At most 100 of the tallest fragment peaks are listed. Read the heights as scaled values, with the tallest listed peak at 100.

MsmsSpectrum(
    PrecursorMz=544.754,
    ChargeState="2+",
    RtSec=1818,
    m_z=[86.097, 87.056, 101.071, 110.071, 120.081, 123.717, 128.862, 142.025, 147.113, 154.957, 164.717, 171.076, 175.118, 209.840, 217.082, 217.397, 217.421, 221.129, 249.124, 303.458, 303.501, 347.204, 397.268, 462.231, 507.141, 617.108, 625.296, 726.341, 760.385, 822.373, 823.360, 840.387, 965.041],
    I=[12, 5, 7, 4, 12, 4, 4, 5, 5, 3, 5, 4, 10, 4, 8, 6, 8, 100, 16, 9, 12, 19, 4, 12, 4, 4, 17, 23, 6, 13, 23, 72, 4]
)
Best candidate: TFNTYDTAR
ID confidence: firm, 99%
Mods: none
Monoisotopic mass: 1087.4934 Da
Share of listed intensity explained: 74%
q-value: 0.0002
Protein: EF-hand domain-containing protein D2 homolog (Swip-1, Q9VJ26)
Residues: 77-85
Species: Drosophila melanogaster
Measured neutral mass: 1087.493 Da
Annotation: a2 221.129 | y7 840.387 | y7-NH3 823.360 | y6 726.341 | y3 347.204 | y5 625.296 | b2 249.124 | y7-H2O 822.373 | y4 462.231 | F immonium 120.081 | y1 175.118 | internal DT 217.082 | N immonium 87.056

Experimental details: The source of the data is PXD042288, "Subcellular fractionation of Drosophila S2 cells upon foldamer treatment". Sample organism: Drosophila melanogaster. Experimental condition: material: cultured cells; medium: Schneider's Drosophila medium; time: 48 h. The proteins had been digested by trypsin. Mass spectrometer: Q Exactive HF. Fragmentation method: HCD.